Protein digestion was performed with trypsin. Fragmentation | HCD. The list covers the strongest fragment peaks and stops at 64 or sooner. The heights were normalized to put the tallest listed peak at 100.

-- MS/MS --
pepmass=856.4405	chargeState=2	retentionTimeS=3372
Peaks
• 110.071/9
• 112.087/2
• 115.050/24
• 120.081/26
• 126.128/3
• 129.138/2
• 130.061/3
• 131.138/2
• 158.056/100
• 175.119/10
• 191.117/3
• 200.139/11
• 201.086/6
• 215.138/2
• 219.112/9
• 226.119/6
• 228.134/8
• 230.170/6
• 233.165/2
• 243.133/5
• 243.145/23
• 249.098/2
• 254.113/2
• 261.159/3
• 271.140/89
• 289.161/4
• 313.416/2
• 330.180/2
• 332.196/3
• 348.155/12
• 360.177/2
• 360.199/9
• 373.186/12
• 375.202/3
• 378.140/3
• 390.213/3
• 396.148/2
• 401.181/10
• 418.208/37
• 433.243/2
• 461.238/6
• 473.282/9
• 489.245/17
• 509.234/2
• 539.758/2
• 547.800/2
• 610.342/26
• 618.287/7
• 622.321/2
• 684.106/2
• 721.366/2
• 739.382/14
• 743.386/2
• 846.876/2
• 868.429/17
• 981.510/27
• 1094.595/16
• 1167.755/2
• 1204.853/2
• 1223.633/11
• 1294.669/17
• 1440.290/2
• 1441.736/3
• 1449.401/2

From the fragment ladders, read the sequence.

The neutral mass calculated from the precursor m/z 856.4405 and charge 2+ is 1710.866 Da.

The y series is read from the C-terminus and starts from water plus a proton (19.018):
y1 175.119: +156.101 = R
y2 289.161: +114.042 = N
y3 360.199: +71.038 = A
y4 473.282: +113.083 = L/I
y5 610.342: +137.060 = H
y6 739.382: +129.040 = E
y7 868.429: +129.047 = E
y8 981.510: +113.081 = L/I
y9 1094.595: +113.085 = L/I
y10 1223.633: +129.038 = E
y11 1294.669: +71.036 = A
y12 1441.736: +147.067 = F
Delta mass, final y ion to intact peptide (MH+): 270.14 = a gap that could be N + R

From the N-terminus, the b series, with one proton (1.007) as its origin:
b1 158.056: +157.049 = N with the terminal +43.01
b2 271.140: +113.084 = L/I
b3 418.208: +147.068 = F
b4 489.245: +71.037 = A
b5 618.287: +129.042 = E

The matched peptide reads (+43.01)-NLFAEIIEEHLANR and has a calculated mass of 1710.869 Da. Telling L from I takes more than these masses.

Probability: 0.99
Fragment ions:
ion	m/z
b1+	158.056
b2+	271.140
b3+	418.208
y8+	981.510
y5+	610.342
imm F	120.081
a2+	243.145
y7+	868.429
y11+	1294.669
b4+	489.245
y9+	1094.595
y6+	739.382
internal FAE	348.155
y10+	1223.633
b3-NH3+	401.181
y1+	175.119
y4+	473.282
y3+	360.199
imm H	110.071
internal FA	219.112
b5+	618.287
internal AE	201.086
internal LFAE	461.238
internal EI	243.133
y2+	289.161
a1+	130.061
a3+	390.213
internal FA-CO	191.117
y12+	1441.736
internal LFA	332.196
internal EEH-H2O	378.140
internal LF	261.159
internal IEEH	509.234
internal LF-CO	233.165
internal EEH	396.148
internal EI-CO	215.138
y9++	547.800
b2-NH3+	254.113
imm R-NH3	112.087